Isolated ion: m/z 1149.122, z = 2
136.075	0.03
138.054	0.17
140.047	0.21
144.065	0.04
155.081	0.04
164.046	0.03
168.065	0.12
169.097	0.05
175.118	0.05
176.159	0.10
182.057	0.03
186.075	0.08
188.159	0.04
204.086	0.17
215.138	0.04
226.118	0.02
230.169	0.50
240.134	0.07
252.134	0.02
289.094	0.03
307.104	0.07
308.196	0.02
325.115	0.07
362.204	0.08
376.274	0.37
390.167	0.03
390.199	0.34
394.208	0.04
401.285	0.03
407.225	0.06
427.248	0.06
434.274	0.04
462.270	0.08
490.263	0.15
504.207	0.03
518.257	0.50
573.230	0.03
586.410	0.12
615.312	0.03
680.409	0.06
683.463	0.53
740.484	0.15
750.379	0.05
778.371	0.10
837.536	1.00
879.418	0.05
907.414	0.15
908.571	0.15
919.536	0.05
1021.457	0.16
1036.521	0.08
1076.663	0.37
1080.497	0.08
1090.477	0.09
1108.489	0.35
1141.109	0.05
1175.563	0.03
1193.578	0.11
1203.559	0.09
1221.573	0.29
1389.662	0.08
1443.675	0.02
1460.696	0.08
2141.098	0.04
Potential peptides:
* [+229.1629]-C[+57.0215]QPYENSIPAAPGPPIK[+229.1629] - 99%
Molecular formula: C98[13C]8H167N23[15N]2O29S
Monoisotopic mass: 2296.2291 Da
Explained intensity: 79%
Bonds covered: 14 of 16
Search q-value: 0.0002
Protein's organism: Nematostella vectensis
Residues the ladder does not order: P9-A10, P15-I16
Assignments:
- Y immonium, 136.08
- int(PG), 155.08
- int(PA), 169.10
- int(QP), 226.12
- tag ion, 230.17
- int(PAA), 240.13
- int(PGP), 252.13
- int(PPI), 308.20
- a(1), 362.20
- y(1), 376.27
- int(PYE), 390.17
- b(1), 390.20
- int(PAAPG), 394.21
- int(PGPPI), 462.27
- a(2), 490.26
- int(PYEN), 504.21
- b(2), 518.26
- y(3), 586.41
- b(3), 615.31
- y(4), 683.46
- y(5), 740.48
- a(4), 750.38
- b(4), 778.37
- y(6), 837.54
- a(5), 879.42
- b(5), 907.41
- y(7), 908.57
- b(6), 1021.46
- y(9), 1076.66
- a(7), 1080.50
- b(7)-H2O, 1090.48
- b(7), 1108.49
- a(8), 1193.58
- b(8)-H2O, 1203.56
- b(8), 1221.57
- b(10), 1389.66
- b(11)-NH3, 1443.68
- b(11), 1460.70

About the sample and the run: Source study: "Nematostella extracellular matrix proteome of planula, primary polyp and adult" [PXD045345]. Material from Nematostella vectensis was analysed. Sample details: material: decellularized mesoglea (extracellular matrix). Digested with trypsin. The instrument used was Q Exactive.